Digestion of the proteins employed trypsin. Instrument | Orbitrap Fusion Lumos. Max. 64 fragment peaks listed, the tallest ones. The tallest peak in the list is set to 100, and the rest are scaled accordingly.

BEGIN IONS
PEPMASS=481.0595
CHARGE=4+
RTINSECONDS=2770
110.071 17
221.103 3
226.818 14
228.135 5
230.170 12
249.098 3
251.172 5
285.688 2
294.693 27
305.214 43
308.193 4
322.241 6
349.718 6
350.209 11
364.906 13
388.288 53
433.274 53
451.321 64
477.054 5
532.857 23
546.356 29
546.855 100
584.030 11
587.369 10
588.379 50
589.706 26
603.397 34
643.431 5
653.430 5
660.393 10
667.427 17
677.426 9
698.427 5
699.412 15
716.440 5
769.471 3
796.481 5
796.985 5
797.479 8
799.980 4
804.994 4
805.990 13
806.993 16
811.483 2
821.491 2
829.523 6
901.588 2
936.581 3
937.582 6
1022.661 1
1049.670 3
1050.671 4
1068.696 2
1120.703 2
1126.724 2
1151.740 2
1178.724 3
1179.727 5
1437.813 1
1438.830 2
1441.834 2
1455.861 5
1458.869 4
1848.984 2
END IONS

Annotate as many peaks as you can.
b4++	546.855
y1	451.321
b1	433.274
y2	588.379
whole tag	305.214
b5++	603.397
b2	546.356
y2++	294.693
Imm-H	110.071
b6++	667.427
y3-NH3	699.412
y3-NH3++	350.209
y4	829.523
internal-LN	228.135
y3	716.440
y3-H2O	698.427

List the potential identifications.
{"[TMTpro]-QLNK[TMTpro]LQHK[TMTpro]": 0.99}